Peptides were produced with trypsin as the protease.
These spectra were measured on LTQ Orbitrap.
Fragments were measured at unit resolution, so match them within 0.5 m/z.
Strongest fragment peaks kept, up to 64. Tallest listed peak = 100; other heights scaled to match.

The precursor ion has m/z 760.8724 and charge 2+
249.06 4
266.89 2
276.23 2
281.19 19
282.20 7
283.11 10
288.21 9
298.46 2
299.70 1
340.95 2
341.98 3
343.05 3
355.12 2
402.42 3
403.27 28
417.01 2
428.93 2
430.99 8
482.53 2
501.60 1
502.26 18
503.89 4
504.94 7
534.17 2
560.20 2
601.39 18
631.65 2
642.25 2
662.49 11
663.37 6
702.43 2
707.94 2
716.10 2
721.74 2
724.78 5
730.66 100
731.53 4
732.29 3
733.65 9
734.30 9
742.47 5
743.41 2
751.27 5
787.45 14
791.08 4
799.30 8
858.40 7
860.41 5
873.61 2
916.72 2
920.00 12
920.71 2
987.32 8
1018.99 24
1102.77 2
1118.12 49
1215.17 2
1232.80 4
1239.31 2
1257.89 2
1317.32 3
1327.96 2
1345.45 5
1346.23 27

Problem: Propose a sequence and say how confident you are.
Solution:
* [-17.0265]-QFFQEAGEVVDIR (confidence 99%)

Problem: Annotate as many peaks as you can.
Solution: 288.21 (y2) | 403.27 (y3) | 502.26 (y4) | 534.17 (b4) | 601.39 (y5) | 730.66 (y6) | 731.53 (y6 isotope) | 734.30 (b6) | 787.45 (y7) | 858.40 (y8) | 987.32 (y9) | 1118.12 (b10)

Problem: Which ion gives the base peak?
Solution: m/z 730.66 is y6: the last 6 residues (EVVDIR), charge 1+.